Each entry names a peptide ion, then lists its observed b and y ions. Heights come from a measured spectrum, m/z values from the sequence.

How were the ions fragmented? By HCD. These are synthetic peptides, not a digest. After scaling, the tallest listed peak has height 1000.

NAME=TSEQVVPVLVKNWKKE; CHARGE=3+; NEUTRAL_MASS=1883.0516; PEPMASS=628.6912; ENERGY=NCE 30
148.060; 110 y1
189.087; 260 b2
276.155; 160 y2
318.130; 40 b3
404.250; 30 y3
416.737; 20 y6++
446.188; 90 b4
466.272; 20 y7++
522.814; 30 y8++
545.257; 50 b5
572.348; 20 y9++
590.330; 30 y4
620.874; 1000 y10++
644.325; 30 b6
670.408; 440 y11++
704.373; 60 y5
719.943; 250 y12++
783.972; 170 y13++
832.468; 80 y6
848.493; 120 y14++
892.009; 40 y15++
931.536; 60 y7
1044.620; 60 y8
1143.688; 20 y9
1240.741; 270 y10
1339.810; 30 y11
$$$$

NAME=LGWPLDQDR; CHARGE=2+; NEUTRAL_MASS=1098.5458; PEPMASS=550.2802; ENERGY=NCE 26
171.113; 20 b2
175.119; 20 y1
357.192; 150 b3
372.188; 390 y6++
418.204; 30 y3
454.245; 20 b4
465.227; 210 y7++
533.231; 60 y4
646.315; 60 y5
743.368; 1000 y6
929.448; 20 y7
986.469; 70 y8
$$$$

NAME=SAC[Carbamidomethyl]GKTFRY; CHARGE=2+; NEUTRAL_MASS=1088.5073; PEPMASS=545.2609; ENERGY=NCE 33
159.076; 210 b2
182.081; 80 y1
319.107; 100 b3
338.182; 40 y2
357.700; 20 y5++
376.129; 20 b4
386.211; 50 y6++
454.724; 100 b8++
466.226; 1000 y7++
485.251; 130 y3
501.745; 280 y8++
504.223; 10 b5
586.298; 540 y4
605.271; 20 b6
714.393; 200 y5
771.415; 870 y6
931.445; 550 y7
1002.483; 20 y8
$$$$

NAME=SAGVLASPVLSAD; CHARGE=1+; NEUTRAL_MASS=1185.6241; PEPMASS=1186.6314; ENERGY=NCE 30
216.098; 80 b3
292.114; 150 y3
315.166; 420 b4
405.198; 230 y4
428.250; 220 b5
499.287; 190 b6
586.320; 320 b7
601.319; 1000 y6
688.351; 270 y7
782.441; 160 b9
895.525; 120 b10
$$$$

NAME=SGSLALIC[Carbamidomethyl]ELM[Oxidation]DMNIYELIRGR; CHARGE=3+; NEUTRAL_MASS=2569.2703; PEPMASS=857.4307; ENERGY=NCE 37
145.061; 170 b2
175.119; 360 y1
232.093; 380 b3
232.140; 260 y2
345.177; 120 b4
416.214; 290 b5
453.761; 40 y7++
510.303; 50 y8++
529.298; 90 b6
567.325; 90 y9++
614.410; 160 y5
632.845; 1000 y10++
690.359; 170 y11++
743.452; 60 y6
763.876; 30 y12++
820.418; 50 y13++
906.516; 90 y7
964.955; 50 y15++
1019.600; 50 y8
1021.497; 40 y16++
1113.558; 40 y18++
1133.643; 50 y9
1264.683; 100 y10
$$$$

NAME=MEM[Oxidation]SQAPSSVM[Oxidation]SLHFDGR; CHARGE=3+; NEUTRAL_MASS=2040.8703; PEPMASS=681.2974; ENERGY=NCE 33
175.119; 110 y1
232.140; 620 y2
261.090; 350 b2
347.167; 140 y3
408.126; 250 b3
489.727; 70 y8++
494.236; 240 y4
495.158; 70 b4
582.777; 120 y10++
626.293; 170 y11++
631.295; 490 y5
674.819; 1000 y12++
694.253; 40 b6
710.338; 410 y13++
817.883; 70 y15++
831.411; 320 y7
891.401; 30 y16++
978.446; 160 y8
1077.515; 80 y9
1164.547; 90 y10
1251.579; 70 y11
1348.631; 130 y12
$$$$

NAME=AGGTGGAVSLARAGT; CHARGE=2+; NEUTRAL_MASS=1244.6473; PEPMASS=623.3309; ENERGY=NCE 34
120.066; 20 y1
129.066; 130 b2
177.087; 10 y2
186.087; 220 b3
287.135; 190 b4
344.156; 70 b5
401.178; 60 b6
404.225; 140 y4
472.215; 60 b7
475.262; 290 y5
571.283; 20 b8
588.346; 220 y6
675.378; 1000 y7
774.447; 550 y8
845.484; 200 y9
902.505; 300 y10
959.527; 470 y11
998.538; 10 b12
1060.575; 30 y12
1117.596; 20 y13
$$$$

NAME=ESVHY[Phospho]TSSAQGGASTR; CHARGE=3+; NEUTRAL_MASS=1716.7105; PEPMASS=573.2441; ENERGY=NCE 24
175.119; 10 y1
274.643; 20 y6++
276.167; 20 y2
338.672; 160 y7++
363.199; 100 y3
374.191; 50 y8++
399.147; 10 b6++
417.707; 20 y9++
434.236; 70 y4
442.663; 20 b7++
486.179; 60 b8++
491.257; 220 y5
521.698; 70 b9++
548.279; 1000 y6
585.727; 130 b10++
614.238; 70 b11++
642.748; 30 b12++
676.337; 270 y7
696.239; 10 b5
747.374; 30 y8
797.287; 30 b6
884.319; 50 b7
971.351; 90 b8
1042.388; 110 b9
$$$$

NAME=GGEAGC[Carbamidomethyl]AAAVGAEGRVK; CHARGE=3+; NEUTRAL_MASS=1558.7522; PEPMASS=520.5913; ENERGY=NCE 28
115.050; 170 b2
147.113; 60 y1
244.093; 320 b3
246.181; 20 y2
315.130; 100 b4
330.195; 30 y6++
358.706; 80 y7++
372.151; 30 b5
408.240; 70 y8++
443.759; 50 y9++
459.304; 80 y4
479.277; 150 y10++
514.796; 300 y11++
588.346; 100 y5
594.811; 210 y12++
623.322; 1000 y13++
658.841; 850 y14++
674.256; 20 b8
716.405; 560 y7
723.362; 110 y15++
745.293; 30 b9
815.473; 210 y8
886.510; 140 y9
957.548; 90 y10
1028.585; 50 y11
$$$$

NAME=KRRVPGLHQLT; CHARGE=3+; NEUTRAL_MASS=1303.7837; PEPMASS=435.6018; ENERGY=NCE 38
120.066; 80 y1
221.156; 20 b3++
233.150; 30 y2
347.727; 60 b6++
404.269; 170 b7++
441.304; 10 b3
472.799; 1000 b8++
536.828; 260 b9++
807.531; 40 b7
$$$$

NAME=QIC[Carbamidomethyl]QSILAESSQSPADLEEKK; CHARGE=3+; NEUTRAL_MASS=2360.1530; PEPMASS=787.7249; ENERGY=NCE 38
147.113; 190 y1
242.150; 190 b2
275.208; 330 y2
402.181; 170 b3
404.250; 200 y3
465.251; 160 y8++
508.767; 70 y9++
533.293; 210 y4
616.312; 30 y11++
617.271; 150 b5
646.377; 410 y5
724.349; 30 y13++
730.355; 150 b6
761.404; 240 y6
832.441; 180 y7
843.439; 40 b7
914.476; 20 b8
916.468; 20 y17++
929.494; 1000 y8
1016.526; 550 y9
1144.584; 40 y10
1231.616; 140 y11
1318.649; 140 y12
1447.691; 40 y13
1518.728; 70 y14
$$$$

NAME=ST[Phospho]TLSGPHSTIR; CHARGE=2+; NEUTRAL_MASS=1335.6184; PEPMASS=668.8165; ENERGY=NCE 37
175.119; 170 y1
288.203; 50 y2
355.701; 80 y6++
384.212; 100 y7++
389.251; 50 y3
427.728; 180 y8++
476.283; 200 y4
484.270; 60 y9++
534.793; 40 y10++
613.342; 70 y5
710.394; 320 y6
767.416; 530 y7
854.448; 1000 y8
967.532; 340 y9
1068.580; 80 y10
$$$$